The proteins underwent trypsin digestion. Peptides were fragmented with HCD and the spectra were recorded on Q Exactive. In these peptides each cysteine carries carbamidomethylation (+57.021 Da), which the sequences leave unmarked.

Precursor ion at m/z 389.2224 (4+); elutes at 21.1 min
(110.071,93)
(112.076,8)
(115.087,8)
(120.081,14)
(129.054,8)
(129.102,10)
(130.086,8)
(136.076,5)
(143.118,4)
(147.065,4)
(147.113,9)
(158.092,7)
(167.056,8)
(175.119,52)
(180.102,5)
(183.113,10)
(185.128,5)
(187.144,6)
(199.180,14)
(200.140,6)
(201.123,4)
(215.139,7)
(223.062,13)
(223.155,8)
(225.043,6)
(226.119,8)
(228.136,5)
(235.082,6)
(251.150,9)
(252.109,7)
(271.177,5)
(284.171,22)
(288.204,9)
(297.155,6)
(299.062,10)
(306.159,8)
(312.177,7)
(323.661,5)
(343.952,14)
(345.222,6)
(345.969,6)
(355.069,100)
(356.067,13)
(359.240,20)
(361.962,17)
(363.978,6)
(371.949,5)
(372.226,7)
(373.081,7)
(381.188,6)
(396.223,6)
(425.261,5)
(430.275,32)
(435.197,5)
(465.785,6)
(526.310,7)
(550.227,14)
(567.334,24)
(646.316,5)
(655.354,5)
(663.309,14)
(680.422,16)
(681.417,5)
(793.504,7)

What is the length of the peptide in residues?
Its length is 14 residues.

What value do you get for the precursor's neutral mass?
By the relation M = (m/z − 1.00728) × 4, M is 1552.860 Da.

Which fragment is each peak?
| m/z | ion |
|---|---|
| 175.12 | y1+ |
| 288.20 | y2+ |
| 359.24 | y3+ |
| 430.28 | y4+ |
| 567.33 | y5+ |
| 284.17 | y5++ |
| 680.42 | y6+ |
| 793.50 | y7+ |
| 465.79 | y8++ |
| 228.14 | b2+ |
| 381.19 | b7++ |
| 158.09 | y1-NH3+ |
| 271.18 | y2-NH3+ |
| 655.35 | y12-NH3++ |
| 435.20 | b4-NH3+ |
| 200.14 | a2+ |
| 185.13 | internal-AL |
| 223.16 | internal-HL-CO |
| 251.15 | internal-HL |
| 252.11 | internal-NH |
| 110.07 | imm(H) |

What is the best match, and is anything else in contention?
LNHSATHLLHAALR [0.99]

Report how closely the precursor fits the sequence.
That is an error of +1.2 ppm, since the calculated m/z is 389.2219.

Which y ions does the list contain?
y1, y2, y3, y4, y5, y6, y7 and y8.

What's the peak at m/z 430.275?
The signal at m/z 430.275 is annotated y4+: the last 4 residues (AALR), charge 1+.

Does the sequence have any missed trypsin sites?
No missed cleavages.